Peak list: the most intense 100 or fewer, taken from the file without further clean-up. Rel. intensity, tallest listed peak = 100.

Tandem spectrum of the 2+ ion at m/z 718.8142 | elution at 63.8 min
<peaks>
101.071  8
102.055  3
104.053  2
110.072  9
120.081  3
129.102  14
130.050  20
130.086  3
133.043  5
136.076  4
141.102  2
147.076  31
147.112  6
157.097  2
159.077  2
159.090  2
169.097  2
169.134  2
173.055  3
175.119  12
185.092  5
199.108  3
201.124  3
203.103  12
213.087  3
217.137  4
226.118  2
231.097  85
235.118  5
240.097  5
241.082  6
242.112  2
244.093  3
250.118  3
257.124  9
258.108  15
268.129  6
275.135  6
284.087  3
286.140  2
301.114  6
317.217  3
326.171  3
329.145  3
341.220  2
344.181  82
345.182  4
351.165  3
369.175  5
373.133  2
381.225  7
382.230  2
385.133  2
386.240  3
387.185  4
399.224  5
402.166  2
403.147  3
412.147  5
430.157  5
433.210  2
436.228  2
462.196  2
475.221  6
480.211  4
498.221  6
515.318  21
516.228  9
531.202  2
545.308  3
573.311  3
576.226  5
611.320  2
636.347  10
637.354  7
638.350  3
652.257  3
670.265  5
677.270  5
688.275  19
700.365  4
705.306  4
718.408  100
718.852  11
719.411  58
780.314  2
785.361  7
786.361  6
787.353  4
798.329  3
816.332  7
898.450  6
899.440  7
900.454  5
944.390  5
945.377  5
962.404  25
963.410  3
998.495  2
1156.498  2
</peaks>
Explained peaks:
147.076: y1 +Q
275.135: y2 +Q
576.226: y5 +EGD
677.270: y6 +T
962.404: y9 +PST
231.097: b2 +TE
344.181: b3 +L
475.221: b4 +M
130.050: y1-NH3
257.124: y2-H2O
258.108: y2-NH3
373.133: y3-NH3
430.157: y4-NH3
944.390: y9-H2O
945.377: y9-NH3
213.087: b2-H2O
326.171: b3-H2O
203.103: a2
157.097: internal PS-CO
173.055: internal GD
185.092: internal PS
244.093: internal DQ
268.129: internal PST-H2O
286.140: internal PST
301.114: internal GDQ
387.185: internal PSTT
403.147: internal TEGD
516.228: internal PSTTE
101.071: imm(Q)
102.055: imm(E)
104.053: imm(M)
345.182: b3 13C
963.410: y9 13C
Peptide call: TELMPSTTEGDQQ, probability 99%
Mods: none
Calculated monoisotopic mass: 1435.6137 Da
Error: +0.1 ppm
Cleavages seen: 7 of 12
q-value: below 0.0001
Source protein: CKLF-like MARVEL transmembrane domain-containing protein 5 (Cmtm5, Q9D6G9)
Organism: Mus musculus
Precursor neutral mass: 1435.614 Da
Order not fixed by the main ion series: T1-E2, P5-T7, E9-D11

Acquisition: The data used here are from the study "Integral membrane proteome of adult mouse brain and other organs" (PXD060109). The sample was taken from Mus musculus. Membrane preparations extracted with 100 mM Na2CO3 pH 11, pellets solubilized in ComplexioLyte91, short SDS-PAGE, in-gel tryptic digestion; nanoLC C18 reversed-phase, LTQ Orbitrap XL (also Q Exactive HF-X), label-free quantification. The proteins underwent trypsin digestion.